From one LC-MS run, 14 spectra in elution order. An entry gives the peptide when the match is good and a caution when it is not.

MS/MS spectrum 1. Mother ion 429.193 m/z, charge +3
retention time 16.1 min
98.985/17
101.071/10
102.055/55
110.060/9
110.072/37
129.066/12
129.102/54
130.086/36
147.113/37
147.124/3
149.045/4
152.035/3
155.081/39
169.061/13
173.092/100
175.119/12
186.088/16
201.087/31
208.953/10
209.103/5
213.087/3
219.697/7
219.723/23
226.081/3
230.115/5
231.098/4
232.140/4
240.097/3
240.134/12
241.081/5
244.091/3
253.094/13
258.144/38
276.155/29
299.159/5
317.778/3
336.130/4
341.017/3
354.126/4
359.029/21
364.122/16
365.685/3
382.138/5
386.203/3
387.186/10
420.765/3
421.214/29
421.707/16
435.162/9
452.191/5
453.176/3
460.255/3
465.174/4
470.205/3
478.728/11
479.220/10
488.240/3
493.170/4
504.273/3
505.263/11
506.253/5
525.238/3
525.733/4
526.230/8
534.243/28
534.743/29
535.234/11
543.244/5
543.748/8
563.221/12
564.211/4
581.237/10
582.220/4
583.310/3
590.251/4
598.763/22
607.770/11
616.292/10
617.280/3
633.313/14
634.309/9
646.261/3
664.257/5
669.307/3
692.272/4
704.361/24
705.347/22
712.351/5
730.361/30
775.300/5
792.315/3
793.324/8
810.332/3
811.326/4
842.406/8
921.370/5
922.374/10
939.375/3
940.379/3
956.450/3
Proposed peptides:
1. AEQDHAQ[+0.9840]TQEK - 70%
2. AEQDHAQTQ[+0.9840]EK - 25%
These differ only in where the modification sits.
Peak annotations for the leading candidate:
173.092	a2
102.055	E immonium
129.102	y1-H2O
258.144	y2-H2O
147.113	y1
110.072	H immonium
130.086	y1-NH3
201.087	b2
534.743	y9-NH3++
276.155	y2
534.243	y9-H2O++
705.347	y6
598.763	y10-H2O++
421.707	y7++
253.094	internal-DH
563.221	b5-H2O
505.263	y4
607.770	y10++
479.220	y8++
581.237	b5
387.186	y3-NH3
616.292	y5-H2O
101.071	Q immonium
634.309	y5
842.406	y7
543.244	y9++
209.103	internal-HA
452.191	internal-QDHA
230.115	internal-TQ
231.098	internal-Q[+0.9840]T
564.211	b5-NH3
386.203	y3-H2O
617.280	y5-NH3
453.176	internal-DHAQ[+0.9840]
488.240	y4-NH3
213.087	internal-Q[+0.9840]T-H2O

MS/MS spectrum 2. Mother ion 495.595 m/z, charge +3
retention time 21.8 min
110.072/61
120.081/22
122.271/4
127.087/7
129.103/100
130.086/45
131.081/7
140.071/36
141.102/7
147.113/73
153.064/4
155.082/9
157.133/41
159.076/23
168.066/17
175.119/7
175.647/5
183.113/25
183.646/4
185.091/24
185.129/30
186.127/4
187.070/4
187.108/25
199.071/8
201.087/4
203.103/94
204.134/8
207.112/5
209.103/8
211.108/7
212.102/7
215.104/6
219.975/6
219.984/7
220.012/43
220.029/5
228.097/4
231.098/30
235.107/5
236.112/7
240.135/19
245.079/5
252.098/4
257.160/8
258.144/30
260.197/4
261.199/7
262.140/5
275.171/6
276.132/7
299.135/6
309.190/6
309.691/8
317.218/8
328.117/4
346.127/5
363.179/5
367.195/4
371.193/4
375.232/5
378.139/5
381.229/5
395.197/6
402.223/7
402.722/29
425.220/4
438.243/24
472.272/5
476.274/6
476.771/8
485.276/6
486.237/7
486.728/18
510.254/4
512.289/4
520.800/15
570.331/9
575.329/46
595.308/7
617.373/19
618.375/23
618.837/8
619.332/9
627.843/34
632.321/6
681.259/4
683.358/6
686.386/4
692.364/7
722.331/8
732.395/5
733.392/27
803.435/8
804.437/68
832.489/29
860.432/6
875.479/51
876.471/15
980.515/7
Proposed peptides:
1. TEDVAHTK[+57.0215]SALQK - 70%
Peak annotations:
129.103	y1-H2O
203.103	a2
147.113	y1
110.072	H immonium
130.086	y1-NH3
627.843	y11++
258.144	y2-NH3
231.098	b2
832.489	y7
520.800	y9++
619.332	y11-NH3++
570.331	y10++
618.837	y11-H2O++
257.160	y2-H2O
692.364	y12++
485.276	y8++
275.171	y2
476.274	y8-H2O++
683.358	y12-H2O++
346.127	b3
512.289	y9-NH3++
328.117	b3-H2O

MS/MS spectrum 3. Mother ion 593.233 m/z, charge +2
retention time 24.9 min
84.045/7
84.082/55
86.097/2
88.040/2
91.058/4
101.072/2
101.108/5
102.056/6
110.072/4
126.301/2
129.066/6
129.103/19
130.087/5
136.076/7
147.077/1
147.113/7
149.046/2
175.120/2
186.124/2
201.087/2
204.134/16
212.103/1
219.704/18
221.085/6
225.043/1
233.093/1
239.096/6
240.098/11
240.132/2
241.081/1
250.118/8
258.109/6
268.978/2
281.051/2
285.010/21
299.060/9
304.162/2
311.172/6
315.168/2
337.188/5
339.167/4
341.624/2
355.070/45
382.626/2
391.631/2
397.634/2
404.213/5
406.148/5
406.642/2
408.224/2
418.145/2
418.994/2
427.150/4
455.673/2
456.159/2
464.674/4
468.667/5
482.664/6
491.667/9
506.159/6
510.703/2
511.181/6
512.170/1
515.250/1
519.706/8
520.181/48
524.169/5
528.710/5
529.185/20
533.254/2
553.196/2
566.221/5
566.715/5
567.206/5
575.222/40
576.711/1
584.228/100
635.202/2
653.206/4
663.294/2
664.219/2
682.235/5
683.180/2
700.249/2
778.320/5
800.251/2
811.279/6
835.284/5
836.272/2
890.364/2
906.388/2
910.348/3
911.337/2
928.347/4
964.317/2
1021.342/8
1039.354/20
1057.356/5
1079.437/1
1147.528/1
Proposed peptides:
1. EQVEEEAEGK with a calcium ion in place of two protons (+37.947 Da); the site is not settled - 90%
Peak annotations:
584.228	precursor-H2O++
84.082	K-NH3 immonium
1039.354	b9
129.103	y1-H2O
204.134	y2
240.098	b2-H2O
519.706	y9-H2O++
1021.342	b9-H2O
84.045	E-H2O immonium
147.113	y1
258.109	b2
811.279	y7-H2O
506.159	b4-H2O
102.056	a1
101.108	K immonium
404.213	y4
835.284	b7-H2O
524.169	b4
130.087	y1-NH3
406.148	y7-H2O++
528.710	y9++
928.347	y8
464.674	y8++
339.167	b3-H2O
653.206	b5
910.348	y8-H2O
186.124	y2-H2O
836.272	b7-NH3
533.254	y5
635.202	b5-H2O
911.337	y8-NH3
315.168	y3-H2O
406.642	y7-NH3++
455.673	y8-H2O++
964.317	b8-H2O
101.072	Q immonium
241.081	b2-NH3
515.250	y5-H2O

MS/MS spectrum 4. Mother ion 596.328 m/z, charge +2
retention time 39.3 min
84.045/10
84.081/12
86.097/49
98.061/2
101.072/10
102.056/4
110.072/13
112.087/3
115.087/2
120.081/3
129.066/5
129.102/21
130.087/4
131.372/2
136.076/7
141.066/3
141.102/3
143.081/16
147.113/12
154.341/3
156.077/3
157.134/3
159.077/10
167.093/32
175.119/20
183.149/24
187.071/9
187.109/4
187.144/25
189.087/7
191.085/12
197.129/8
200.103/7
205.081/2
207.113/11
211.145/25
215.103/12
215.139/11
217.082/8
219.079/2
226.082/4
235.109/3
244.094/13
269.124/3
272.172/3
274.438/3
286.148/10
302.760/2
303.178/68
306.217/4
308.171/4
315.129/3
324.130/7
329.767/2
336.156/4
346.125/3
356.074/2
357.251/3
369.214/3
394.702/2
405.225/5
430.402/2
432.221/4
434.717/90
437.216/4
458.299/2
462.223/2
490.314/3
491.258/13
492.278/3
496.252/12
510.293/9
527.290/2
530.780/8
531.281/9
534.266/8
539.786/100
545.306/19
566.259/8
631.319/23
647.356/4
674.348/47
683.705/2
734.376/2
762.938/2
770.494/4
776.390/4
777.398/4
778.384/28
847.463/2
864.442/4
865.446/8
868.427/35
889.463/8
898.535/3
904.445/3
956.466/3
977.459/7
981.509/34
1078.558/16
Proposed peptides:
1. IPLH[+57.0215]ELEQR - 75%
Peak annotations:
539.786	y8++
434.717	y6++
303.178	y2
86.097	L/I immonium
674.348	y5
868.427	y6
981.509	y7
211.145	b2
183.149	a2
175.119	y1
545.306	y4
1078.558	y8
110.072	H immonium
491.258	y7++
286.148	y2-NH3
101.072	Q immonium
84.045	E-H2O immonium
531.281	y8-NH3++
534.266	internal-PLH[+57.0215]E
566.259	internal-H[+57.0215]ELE
530.780	y8-H2O++
324.130	internal-H[+57.0215]E
405.225	internal-PLH[+57.0215]
308.171	internal-LH[+57.0215]
432.221	y3
102.056	E immonium
647.356	b5
306.217	b3-H2O
437.216	internal-LH[+57.0215]E
776.390	internal-PLH[+57.0215]ELE
112.087	R-NH3 immonium
527.290	y4-H2O

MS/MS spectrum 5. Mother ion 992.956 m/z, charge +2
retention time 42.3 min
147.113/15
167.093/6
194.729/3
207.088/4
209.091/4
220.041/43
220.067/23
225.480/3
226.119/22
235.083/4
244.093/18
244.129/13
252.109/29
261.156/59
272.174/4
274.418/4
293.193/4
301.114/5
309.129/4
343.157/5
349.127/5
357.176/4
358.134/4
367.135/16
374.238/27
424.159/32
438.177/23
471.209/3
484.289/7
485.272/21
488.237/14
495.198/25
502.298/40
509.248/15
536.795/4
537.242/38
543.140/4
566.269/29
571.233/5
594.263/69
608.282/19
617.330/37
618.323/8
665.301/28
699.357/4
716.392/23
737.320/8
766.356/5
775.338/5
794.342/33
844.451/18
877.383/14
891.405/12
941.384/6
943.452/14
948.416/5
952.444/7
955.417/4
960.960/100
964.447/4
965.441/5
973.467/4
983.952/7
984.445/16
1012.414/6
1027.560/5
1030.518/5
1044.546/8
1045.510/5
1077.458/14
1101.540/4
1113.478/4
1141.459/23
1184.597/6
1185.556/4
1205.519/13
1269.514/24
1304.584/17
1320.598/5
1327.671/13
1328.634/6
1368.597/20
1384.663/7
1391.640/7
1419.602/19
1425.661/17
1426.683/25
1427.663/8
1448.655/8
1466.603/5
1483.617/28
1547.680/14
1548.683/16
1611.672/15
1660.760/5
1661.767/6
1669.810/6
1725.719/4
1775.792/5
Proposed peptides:
1. HNDAVAE[+57.0215]M[+15.9949]AEQVDQLNK - 15%
2. HND[+57.0215]AVAEM[+15.9949]AEQVDQLNK - 10%
These differ only in where the modification sits.
Peak annotations for the leading candidate:
960.960	precursor-CH4SO++
261.156	y2
502.298	y4
537.242	b5
617.330	y5
794.342	b7
252.109	b2
1483.617	b13
374.238	y3
1269.514	b11
438.177	b4
1141.459	b10
716.392	y6
485.272	y4-NH3
1368.597	b12
608.282	b6
844.451	y7
244.093	internal-DQ
1304.584	b12-CH4SO
984.445	precursor-NH3++
1548.683	b14-CH4SO isotope
367.135	b3
509.248	a5
1611.672	b14
147.113	y1
877.383	b8-CH4SO
1077.458	b10-CH4SO
1547.680	b14-CH4SO
1205.519	b11-CH4SO
244.129	y2-NH3
1448.655	y12
1044.546	y9
983.952	precursor-H2O++
484.289	y4-H2O
1384.663	y12-CH4SO
941.384	b8
1661.767	b15-CH4SO isotope
1669.810	y15-CH4SO
1012.414	b9
349.127	b3-H2O
1660.760	b15-CH4SO
948.416	b9-CH4SO
1466.603	b13-NH3
571.233	b10++
301.114	internal-NDA
235.083	b2-NH3
357.176	internal-VAE[+57.0215]
699.357	y6-NH3

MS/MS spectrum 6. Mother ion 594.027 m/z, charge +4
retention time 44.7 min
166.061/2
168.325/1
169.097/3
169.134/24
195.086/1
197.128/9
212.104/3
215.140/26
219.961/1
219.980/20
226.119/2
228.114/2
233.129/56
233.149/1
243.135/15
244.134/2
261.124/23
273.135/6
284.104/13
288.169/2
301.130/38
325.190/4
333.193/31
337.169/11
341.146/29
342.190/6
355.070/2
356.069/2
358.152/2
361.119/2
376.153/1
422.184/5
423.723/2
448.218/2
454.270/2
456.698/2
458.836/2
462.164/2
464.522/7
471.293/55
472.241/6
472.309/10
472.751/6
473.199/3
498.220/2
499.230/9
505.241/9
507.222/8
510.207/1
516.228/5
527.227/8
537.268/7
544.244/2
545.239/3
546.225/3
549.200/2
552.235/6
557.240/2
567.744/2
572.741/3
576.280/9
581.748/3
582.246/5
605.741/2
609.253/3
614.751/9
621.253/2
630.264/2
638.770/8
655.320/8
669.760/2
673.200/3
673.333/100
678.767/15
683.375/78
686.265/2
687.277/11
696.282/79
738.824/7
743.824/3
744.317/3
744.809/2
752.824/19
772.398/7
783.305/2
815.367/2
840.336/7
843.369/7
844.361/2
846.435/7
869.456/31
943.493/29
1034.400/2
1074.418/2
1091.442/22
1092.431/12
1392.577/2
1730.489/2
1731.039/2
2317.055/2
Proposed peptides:
1. YHGGHGPHSTMNDLPVPAGDWK - 99%
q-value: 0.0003
Peak annotations:
673.333	y6
696.282	b13++
301.130	b2
333.193	y2
869.456	y8
341.146	internal-PAGD
169.134	internal-PV-CO
752.824	b14++
337.169	y6++
687.277	b13-H2O++
197.128	internal-PV
505.241	y4
576.280	y5
507.222	b10-H2O++
638.770	b12++
527.227	internal-PAGDW
655.320	y6-H2O
464.522	b13+++
537.268	internal-PVPAGD
772.398	y7
843.369	b8
273.135	a2
552.235	b5
422.184	b8++
516.228	b10++
325.190	internal-VPAG
572.741	b11-H2O++
169.097	internal-PA
744.317	b14-NH3++
581.748	b11++
743.824	b14-H2O++
609.253	b6
226.119	internal-PAG
456.698	b9-H2O++
630.264	b12-NH3++
462.164	internal-TMND
361.119	internal-MND
358.152	b3
815.367	a8
448.218	y3
195.086	internal-HG

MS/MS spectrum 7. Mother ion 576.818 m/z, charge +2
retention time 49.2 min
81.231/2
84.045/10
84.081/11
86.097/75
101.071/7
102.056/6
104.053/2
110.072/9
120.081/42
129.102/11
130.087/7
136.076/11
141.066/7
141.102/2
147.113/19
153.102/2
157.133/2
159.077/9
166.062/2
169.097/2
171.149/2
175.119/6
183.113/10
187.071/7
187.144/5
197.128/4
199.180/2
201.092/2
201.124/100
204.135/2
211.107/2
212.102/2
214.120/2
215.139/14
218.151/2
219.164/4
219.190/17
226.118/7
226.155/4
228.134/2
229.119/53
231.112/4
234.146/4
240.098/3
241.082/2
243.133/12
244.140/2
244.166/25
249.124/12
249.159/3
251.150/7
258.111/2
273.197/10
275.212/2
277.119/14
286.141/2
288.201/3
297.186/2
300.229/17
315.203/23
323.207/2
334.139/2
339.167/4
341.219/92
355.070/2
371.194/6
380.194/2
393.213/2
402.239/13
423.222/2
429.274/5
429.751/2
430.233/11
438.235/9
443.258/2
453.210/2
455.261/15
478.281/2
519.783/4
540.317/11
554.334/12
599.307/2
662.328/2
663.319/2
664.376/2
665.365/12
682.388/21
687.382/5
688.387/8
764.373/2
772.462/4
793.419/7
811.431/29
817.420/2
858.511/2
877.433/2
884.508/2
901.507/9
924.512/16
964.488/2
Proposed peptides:
1. DLLQ[+0.9840]QVNPPK - 99%
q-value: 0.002
Peak annotations:
201.124	a2
341.219	y3
86.097	L/I immonium
229.119	b2
811.431	y7
244.166	y2
682.388	y6
147.113	y1
924.512	y8
455.261	y4
215.139	internal-LQ[+0.9840]-CO
665.365	y6-NH3
243.133	internal-LQ[+0.9840]
554.334	y5
84.081	K-NH3 immonium
129.102	y1-H2O
84.045	Q-NH3 immonium
438.235	y4-NH3
101.071	Q immonium
130.087	y1-NH3
371.194	internal-LQ[+0.9840]Q
226.155	y2-H2O
258.111	internal-Q[+0.9840]Q
323.207	y3-H2O
211.107	b2-H2O
228.134	internal-QV
214.120	internal-VN
212.102	internal-NP
599.307	b5

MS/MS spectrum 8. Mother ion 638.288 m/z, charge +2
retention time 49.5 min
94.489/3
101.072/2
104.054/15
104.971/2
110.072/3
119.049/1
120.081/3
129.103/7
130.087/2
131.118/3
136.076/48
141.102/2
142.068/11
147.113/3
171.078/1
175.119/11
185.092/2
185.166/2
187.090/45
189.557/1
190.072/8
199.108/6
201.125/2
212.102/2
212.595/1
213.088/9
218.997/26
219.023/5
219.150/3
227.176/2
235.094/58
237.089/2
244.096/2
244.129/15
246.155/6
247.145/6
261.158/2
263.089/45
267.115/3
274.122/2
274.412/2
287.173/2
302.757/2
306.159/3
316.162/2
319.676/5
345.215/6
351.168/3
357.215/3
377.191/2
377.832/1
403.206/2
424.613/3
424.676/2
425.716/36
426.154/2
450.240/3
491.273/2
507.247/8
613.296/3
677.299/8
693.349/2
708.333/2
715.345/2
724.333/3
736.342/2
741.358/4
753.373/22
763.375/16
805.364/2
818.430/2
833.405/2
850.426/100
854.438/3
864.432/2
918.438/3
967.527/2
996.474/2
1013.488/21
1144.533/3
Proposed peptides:
1. MMYPDFK[+57.0215]MR - 75%
Peak annotations:
850.426	y6
235.094	a2
136.076	Y immonium
263.089	b2
425.716	y6++
753.373	y5
1013.488	y7
104.054	M immonium
175.119	y1
213.088	internal-PD
507.247	y7++
319.676	y4++
1144.533	y8
120.081	F immonium
306.159	y2
491.273	y3
833.405	y6-NH3
736.342	y5-NH3
426.154	b3
377.191	y5++
185.092	internal-PD-CO

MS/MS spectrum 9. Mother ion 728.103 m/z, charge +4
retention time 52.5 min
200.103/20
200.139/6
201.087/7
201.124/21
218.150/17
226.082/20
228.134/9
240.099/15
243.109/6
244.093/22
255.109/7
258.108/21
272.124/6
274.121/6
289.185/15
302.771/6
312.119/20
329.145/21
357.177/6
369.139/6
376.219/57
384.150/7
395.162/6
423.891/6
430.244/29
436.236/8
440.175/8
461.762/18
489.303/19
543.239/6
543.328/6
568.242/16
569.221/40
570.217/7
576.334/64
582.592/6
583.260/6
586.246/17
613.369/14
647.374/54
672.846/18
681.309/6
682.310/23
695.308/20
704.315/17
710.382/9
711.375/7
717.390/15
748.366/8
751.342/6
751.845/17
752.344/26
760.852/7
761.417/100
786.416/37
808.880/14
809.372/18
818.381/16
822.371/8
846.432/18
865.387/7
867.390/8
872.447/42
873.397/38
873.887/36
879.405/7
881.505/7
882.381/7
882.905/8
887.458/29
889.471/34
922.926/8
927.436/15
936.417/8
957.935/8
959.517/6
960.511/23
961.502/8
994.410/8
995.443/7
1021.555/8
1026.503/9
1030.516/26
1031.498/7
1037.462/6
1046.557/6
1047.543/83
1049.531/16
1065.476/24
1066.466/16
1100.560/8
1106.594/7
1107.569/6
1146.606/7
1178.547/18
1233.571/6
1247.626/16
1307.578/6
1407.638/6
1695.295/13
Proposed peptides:
1. QAEQELADAH[+57.0215]EQLNEVSAQNASISAAK - 45%
2. QAEQELADAHE[+57.0215]QLNEVSAQNASISAAK - 15%
3. QAEQELAD[+57.0215]AHEQLNEVSAQNASISAAK - 10%
These differ only in where the modification sits.
Peak annotations for the leading candidate:
761.417	y8
1047.543	y11
576.334	y6
376.219	y4
647.374	y7
872.447	y9-NH3
569.221	b5-NH3
873.397	b15-H2O++
873.887	b15-NH3++
889.471	y9
752.344	b13-H2O++ isotope
1030.516	y11-NH3
960.511	y10
682.310	b6-NH3
244.093	internal-NE
258.108	internal-EQ
329.145	b3
201.124	y2-NH3
312.119	b3-NH3
695.308	b12-H2O++
200.103	b2
226.082	internal-NE-H2O
489.303	y5
218.150	y2
704.315	b12++
586.246	b5
751.845	b13-H2O++
568.242	b5-H2O
1066.466	b19-NH3++
240.099	internal-EQ-H2O
289.185	y3
228.134	internal-LN
440.175	b4-NH3
436.236	y9-H2O++
867.390	b8-H2O
922.926	b16-H2O++
760.852	b13++
1146.606	y12
201.087	internal-AE
357.177	internal-LNE
243.109	internal-QN
200.139	y2-H2O

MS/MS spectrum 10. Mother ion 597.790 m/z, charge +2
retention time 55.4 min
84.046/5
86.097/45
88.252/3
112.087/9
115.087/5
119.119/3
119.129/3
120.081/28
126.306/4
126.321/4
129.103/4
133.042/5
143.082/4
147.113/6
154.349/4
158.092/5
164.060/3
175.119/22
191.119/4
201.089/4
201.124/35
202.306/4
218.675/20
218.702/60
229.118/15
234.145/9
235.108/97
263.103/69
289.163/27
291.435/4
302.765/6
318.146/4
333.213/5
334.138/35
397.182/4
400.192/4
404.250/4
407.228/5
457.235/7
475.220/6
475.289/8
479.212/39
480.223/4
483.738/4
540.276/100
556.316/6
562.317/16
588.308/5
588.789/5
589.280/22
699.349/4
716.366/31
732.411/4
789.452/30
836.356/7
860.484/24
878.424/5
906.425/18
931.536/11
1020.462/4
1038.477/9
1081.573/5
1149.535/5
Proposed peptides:
1. DLLDQIGEGGR with a sodium ion in place of a proton (+21.982 Da) (unlocalised) - 90%
Peak annotations:
540.276	y10++
86.097	L/I immonium
479.212	b4
201.124	a2
716.366	y7
289.163	y3
175.119	y1
589.280	precursor-NH3++
906.425	b8
229.118	b2
112.087	R-NH3 immonium
836.356	y8-NH3
475.220	y5
588.308	y6
84.046	E-H2O immonium
158.092	y1-NH3
588.789	precursor-H2O++
878.424	a8
483.738	y9++
400.192	y4-H2O
699.349	y7-NH3
1020.462	b10

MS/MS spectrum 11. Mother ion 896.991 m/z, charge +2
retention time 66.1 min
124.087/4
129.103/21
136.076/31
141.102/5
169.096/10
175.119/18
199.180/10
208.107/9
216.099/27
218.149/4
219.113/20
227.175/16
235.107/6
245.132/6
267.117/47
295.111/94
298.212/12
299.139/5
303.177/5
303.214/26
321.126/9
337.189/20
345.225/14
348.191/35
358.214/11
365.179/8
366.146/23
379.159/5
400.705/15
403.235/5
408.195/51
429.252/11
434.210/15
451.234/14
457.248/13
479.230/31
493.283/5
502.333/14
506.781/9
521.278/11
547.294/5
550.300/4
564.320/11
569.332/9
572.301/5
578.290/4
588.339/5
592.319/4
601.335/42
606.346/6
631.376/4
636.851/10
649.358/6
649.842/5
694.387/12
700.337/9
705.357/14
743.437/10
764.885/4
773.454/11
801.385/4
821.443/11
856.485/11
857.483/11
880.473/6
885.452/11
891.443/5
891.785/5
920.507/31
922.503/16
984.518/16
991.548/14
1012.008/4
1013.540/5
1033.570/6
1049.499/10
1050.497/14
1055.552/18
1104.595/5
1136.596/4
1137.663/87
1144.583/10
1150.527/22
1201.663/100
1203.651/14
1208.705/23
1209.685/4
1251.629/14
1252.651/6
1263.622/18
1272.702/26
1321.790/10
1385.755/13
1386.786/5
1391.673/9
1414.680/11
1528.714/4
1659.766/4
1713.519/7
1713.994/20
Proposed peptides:
1. YMILAPAIM[+15.9949]AAEK[+57.0215]VAK - 75%
Peak annotations:
1201.663	y11
295.111	b2
1137.663	y11-CH4SO
408.195	b3
267.117	a2
601.335	y11++
136.076	Y immonium
1272.702	y12
1208.705	y12-CH4SO
129.103	y1-H2O
502.333	y4
298.212	internal-ILA
429.252	internal-MILA
773.454	y7
857.483	y8-CH4SO isotope
521.278	b4
856.485	y8-CH4SO
564.320	a5
358.214	internal-MIL
636.851	y12++
1144.583	b11-H2O
1321.790	y13-CH4SO
569.332	y11-CH4SO++
1033.570	y9
493.283	a4
1104.595	y10
218.149	y2
592.319	b5
631.376	y5

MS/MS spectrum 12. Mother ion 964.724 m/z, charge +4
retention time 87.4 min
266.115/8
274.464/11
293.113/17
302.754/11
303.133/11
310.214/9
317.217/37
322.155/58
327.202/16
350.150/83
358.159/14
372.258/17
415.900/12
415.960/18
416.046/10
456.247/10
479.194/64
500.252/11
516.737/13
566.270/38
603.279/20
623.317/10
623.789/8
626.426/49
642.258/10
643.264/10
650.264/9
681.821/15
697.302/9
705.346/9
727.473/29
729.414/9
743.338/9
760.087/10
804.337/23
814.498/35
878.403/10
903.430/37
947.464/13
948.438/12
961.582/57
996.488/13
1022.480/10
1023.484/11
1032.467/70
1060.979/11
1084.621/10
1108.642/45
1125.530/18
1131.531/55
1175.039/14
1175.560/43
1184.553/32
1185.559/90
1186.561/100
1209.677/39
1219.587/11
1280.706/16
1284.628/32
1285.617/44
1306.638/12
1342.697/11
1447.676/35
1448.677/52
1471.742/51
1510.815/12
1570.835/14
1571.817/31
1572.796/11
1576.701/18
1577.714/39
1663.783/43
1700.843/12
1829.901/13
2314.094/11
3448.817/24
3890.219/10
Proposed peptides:
1. AAVM[+15.9949]DVSNVEVIYVVEEYEEVEEEEIIEEVKPK at M+1 - 90%
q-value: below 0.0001
Peak annotations:
1032.467	b10
1131.531	b11
1471.742	y12
1285.617	precursor+++
903.430	b9
603.279	b6
1125.530	y18++
372.258	y3
1570.835	y13
996.488	y16++
1342.697	y11
1084.621	y9
729.414	y6

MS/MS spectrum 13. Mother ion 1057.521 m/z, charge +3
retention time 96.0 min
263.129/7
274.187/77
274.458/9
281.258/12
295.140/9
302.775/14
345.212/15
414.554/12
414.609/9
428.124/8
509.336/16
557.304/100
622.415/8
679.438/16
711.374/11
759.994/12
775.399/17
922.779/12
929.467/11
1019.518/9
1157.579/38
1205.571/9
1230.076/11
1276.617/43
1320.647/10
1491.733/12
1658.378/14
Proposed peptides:
1. APGSVEGIAMMENIIEHIAFETGVDPADVR at M+2 - 50%
2. APGSVEGIAMMEN[+0.9840]IIEHIAFETGVDPADVR at M+1 - 5%
A deamidated peptide is hard to tell from a heavier isotope of the unmodified one.
Peak annotations for the leading candidate:
557.304	y5
274.187	y2
1276.617	y12
1491.733	y28-H2O++
929.467	y9
295.140	b4-H2O
1205.571	y11

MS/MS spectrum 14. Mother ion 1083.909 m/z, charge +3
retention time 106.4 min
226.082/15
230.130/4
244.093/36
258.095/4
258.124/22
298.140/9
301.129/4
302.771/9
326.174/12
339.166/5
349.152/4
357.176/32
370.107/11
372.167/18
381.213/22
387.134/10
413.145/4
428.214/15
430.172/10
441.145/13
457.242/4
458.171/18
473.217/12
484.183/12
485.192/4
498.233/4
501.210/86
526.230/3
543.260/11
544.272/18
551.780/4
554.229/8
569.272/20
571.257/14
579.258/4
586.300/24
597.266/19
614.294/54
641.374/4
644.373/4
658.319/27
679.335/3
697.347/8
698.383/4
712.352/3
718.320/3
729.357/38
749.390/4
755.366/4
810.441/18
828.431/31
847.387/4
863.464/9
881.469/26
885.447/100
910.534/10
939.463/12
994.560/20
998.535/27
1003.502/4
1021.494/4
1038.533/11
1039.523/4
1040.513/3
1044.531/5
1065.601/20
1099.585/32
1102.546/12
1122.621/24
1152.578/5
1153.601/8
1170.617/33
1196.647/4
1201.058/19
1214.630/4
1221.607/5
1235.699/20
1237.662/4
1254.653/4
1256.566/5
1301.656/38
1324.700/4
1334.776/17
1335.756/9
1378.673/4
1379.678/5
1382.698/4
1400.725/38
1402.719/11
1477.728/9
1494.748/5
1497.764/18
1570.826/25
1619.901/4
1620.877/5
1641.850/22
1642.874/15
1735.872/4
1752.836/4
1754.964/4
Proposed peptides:
1. AWNEIPDIVGGSALALAGIVMATIGVANYYAK at M+1 - 99%
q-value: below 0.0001
Peak annotations:
885.447	y8
501.210	b4
614.294	b5
729.357	y6
1301.656	y12
1400.725	y13
244.093	internal-NE
1170.617	y11
1099.585	y10
357.176	internal-NEI
828.431	y7
658.319	y5
998.535	y9
1570.826	y15
586.300	a5
381.213	y3
258.124	b2
1641.850	y16
597.266	b5-NH3
544.272	y4
372.167	b3
226.082	internal-NE-H2O
939.463	b8
484.183	b4-NH3
473.217	a4
1038.533	b9
543.260	internal-WNEI
430.172	internal-WNE
1477.728	b15-NH3
1153.601	y11-NH3
1221.607	b12-H2O
339.166	internal-NEI-H2O
1494.748	b15
1152.578	b11
301.129	internal-WN
349.152	internal-ANY
1021.494	b9-NH3
230.130	a2
1382.698	y13-H2O
1754.964	y17

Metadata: The sample was taken from Drosophila melanogaster. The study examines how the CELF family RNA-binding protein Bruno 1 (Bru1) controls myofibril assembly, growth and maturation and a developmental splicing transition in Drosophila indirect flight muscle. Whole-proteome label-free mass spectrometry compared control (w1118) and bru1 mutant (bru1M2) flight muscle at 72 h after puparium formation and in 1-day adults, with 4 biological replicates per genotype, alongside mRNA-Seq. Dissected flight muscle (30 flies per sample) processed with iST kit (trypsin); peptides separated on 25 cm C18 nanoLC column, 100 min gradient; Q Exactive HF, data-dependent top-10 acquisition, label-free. Experimental condition: material: flight muscle. Protease for the digest: trypsin. MS2 spectra: HCD, acquired on Q Exactive HF.